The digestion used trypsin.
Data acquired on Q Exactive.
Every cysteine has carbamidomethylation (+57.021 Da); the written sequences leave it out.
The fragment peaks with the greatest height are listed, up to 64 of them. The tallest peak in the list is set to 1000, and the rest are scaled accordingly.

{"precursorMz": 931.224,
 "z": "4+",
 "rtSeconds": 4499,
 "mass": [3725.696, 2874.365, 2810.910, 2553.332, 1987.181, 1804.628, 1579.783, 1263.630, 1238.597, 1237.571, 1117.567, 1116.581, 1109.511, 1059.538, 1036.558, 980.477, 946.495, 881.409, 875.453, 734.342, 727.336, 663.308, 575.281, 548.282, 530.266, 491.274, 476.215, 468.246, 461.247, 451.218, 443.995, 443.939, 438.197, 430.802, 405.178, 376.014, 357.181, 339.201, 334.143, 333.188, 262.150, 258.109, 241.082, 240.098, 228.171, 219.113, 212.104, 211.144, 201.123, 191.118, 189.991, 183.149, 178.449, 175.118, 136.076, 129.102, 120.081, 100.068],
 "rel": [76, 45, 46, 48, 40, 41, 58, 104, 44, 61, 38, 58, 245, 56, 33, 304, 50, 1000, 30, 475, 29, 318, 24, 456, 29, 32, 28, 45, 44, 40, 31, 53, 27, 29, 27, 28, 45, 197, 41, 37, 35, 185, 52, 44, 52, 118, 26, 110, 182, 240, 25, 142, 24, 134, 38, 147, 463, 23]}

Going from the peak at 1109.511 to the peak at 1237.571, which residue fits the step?
The difference is 128.060, which corresponds to glutamine (Q), residue mass 128.059.

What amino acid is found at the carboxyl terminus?
Arginine, R.

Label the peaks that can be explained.
  175.118 y(1)
  262.150 y(2)
  333.188 y(3)
  461.247 y(4)
  548.282 y(5)
  663.308 y(6)
  734.342 y(7)
  881.409 y(8)
  980.477 y(9)
  1109.511 y(10)
  1237.571 y(11)
  219.113 b(2)
  405.178 b(4)
  476.215 b(5)
  575.281 b(6)
  1059.538 b(10)
  1116.581 b(11)
  1263.630 b(12)
  530.266 y(5)-H2O
  191.118 a(2)
  183.149 int PL-CO
  211.144 int PL
  240.098 int QE-H2O
  258.109 int QE
  339.201 int PLQ
  468.246 int PLQE
  120.081 immonium F

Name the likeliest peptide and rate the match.
AFADAVNKIEGFSVELKAPADTPLQEVFADSQASR
How sure: high, 99%

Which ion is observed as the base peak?
The ion observed at m/z 881.409 is y(8). It represents the last 8 residues (FADSQASR), charge 1+.

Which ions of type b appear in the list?
b2, b4, b5, b6, b10, b11 and b12.

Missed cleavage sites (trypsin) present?
Cleavage did not occur after K8 and K17; the total is 2.